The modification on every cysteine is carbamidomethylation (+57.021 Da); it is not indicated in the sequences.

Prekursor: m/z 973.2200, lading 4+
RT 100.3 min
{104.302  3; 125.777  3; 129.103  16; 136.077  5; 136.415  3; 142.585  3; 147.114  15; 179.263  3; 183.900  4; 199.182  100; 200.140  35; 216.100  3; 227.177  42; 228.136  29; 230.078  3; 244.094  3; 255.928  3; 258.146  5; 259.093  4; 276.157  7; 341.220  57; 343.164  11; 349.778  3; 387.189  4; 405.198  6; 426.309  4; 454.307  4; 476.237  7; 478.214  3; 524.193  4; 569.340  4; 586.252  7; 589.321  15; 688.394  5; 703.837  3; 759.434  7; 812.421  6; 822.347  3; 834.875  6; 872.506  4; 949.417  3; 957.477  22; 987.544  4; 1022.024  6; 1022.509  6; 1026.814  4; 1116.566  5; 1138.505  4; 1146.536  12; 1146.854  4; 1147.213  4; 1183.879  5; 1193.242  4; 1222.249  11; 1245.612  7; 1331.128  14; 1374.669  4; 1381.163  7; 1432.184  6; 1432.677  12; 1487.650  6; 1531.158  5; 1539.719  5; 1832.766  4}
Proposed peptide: IINLDNESQTTSSSNN[Deamidated]EKPGEQEKEEDIAVLAEEK (prob. 50%); alternatively IINLDNESQTTSSSN[Deamidated]NEKPGEQEKEEDIAVLAEEK (prob. 45%)
Protein: WD repeat-containing protein 48 (WDR48, Q8TAF3); Residues: 604-638; Organism: Homo sapiens; Measured neutral mass: 3888.851 Da
Fragment annotation, taking the likeliest candidate: a2 (199.182) | b3 (341.220) | b2 (227.177) | IN-CO internal (200.140) | IN internal (228.136) | y17++ (957.477) | y1-H2O (129.103) | y5 (589.321) | y1 (147.114) | y24++ (1331.128) | y26++ iso1 (1432.677) | NLD internal (343.164) | y11 (1245.612) | y2 (276.157) | y7 (759.434) | y4 (476.237) | y3 (405.198) | b7 (812.421) | y26++ (1432.184) | y28++ (1539.719) | y6 (688.394) | y32+++ (1183.879) | y2-H2O (258.146) | y10 (1116.566) | y28+++ (1026.814) | EE internal (259.093) | y3-H2O (387.189) | y8 (872.506) | a4 (426.309) | y9 (987.544) | b4 (454.307) | b5 (569.340) | DN internal (230.078) | NE internal (244.094) | SQ internal (216.100)

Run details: The sample analysed here came from Homo sapiens. Peptides were produced with trypsin as the protease. The spectra were recorded with HCD fragmentation.